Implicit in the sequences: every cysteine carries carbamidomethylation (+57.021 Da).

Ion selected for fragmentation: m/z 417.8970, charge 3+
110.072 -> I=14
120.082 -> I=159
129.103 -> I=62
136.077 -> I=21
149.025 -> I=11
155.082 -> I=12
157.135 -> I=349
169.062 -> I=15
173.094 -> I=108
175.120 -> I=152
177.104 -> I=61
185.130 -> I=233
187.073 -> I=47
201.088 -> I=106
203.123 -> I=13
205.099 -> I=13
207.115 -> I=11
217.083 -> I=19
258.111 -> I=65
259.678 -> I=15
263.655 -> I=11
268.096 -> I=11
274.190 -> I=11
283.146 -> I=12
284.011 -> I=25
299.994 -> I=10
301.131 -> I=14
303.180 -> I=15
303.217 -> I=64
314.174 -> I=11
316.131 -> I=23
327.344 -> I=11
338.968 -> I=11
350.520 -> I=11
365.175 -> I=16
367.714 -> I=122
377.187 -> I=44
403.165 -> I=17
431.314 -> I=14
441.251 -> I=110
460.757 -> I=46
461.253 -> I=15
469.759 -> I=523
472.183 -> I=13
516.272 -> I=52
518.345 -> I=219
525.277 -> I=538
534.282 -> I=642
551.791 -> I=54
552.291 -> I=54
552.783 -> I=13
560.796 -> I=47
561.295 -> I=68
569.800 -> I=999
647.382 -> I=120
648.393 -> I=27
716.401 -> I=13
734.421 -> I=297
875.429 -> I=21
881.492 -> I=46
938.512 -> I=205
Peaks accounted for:
120.082 F immonium
157.135 a2
169.062 int EG-H2O
173.094 int AE-CO
175.120 y1
177.104 int GF-CO
185.130 b2
187.073 int EG
201.088 int AE
205.099 int GF
217.083 int SE
258.111 int AEG
259.678 y4²⁺
303.217 y2
314.174 b3
367.714 y6²⁺
431.314 y3
441.251 y7²⁺
460.757 y8-H2O²⁺
469.759 y8²⁺
518.345 y4
525.277 y9-H2O²⁺
534.282 y9²⁺
560.796 y10-H2O²⁺
569.800 y10²⁺
647.382 y5
734.421 y6
881.492 y7
938.512 y8
Best candidate: IAEGFSESKKR
Estimated probability: 0.99
Modified residues: none
Chemical formula: C54H90N16O18
Precursor mass error: +5.8 ppm
Matched intensity: 88%
Bond coverage: 10 of 10
Protein match: BTB/POZ domain-containing protein KCTD3 (KCTD3, Q9Y597)
Location: 731-741
Taxon: Homo sapiens

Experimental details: The sample was obtained from Homo sapiens. The protein sample was treated with trypsin for digestion. The experiment used HCD for fragmentation.